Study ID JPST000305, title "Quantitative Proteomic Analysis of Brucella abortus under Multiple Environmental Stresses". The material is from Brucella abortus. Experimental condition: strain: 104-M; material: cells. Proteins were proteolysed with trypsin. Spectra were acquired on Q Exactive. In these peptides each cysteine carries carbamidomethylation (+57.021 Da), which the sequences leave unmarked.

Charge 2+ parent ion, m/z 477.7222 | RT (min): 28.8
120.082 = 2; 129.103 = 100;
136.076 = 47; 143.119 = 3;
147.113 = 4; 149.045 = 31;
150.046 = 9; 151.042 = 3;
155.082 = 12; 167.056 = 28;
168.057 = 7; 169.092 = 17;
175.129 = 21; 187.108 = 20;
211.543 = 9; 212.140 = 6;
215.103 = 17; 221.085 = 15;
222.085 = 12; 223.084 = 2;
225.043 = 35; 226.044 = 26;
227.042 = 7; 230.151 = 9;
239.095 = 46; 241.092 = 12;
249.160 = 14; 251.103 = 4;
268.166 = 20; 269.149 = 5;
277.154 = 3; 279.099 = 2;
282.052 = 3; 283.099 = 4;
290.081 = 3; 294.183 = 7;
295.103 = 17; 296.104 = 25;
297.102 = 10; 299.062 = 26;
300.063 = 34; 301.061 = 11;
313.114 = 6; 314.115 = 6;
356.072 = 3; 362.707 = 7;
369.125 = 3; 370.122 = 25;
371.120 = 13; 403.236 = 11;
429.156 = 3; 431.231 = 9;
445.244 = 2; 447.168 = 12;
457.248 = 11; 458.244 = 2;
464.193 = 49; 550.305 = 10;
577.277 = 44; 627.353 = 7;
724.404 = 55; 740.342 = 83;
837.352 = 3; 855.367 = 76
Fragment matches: y5 = 740.34, y6 = 855.37, y3 = 464.19, immonium Y = 136.08, y4 = 577.28, a2 = 187.11, b2 = 215.10, y3-NH3 = 447.17, y6-H2O = 837.35
Potential peptides:
  VDYICER (secure, 99%)
Modified residues: only the fixed ones
Formula: C40H63N11O14S
Theoretical neutral mass: 953.4277 Da
Explained intensity: 31%
Neutral mass: 953.430 Da
Residues the ladder does not order: C5-R7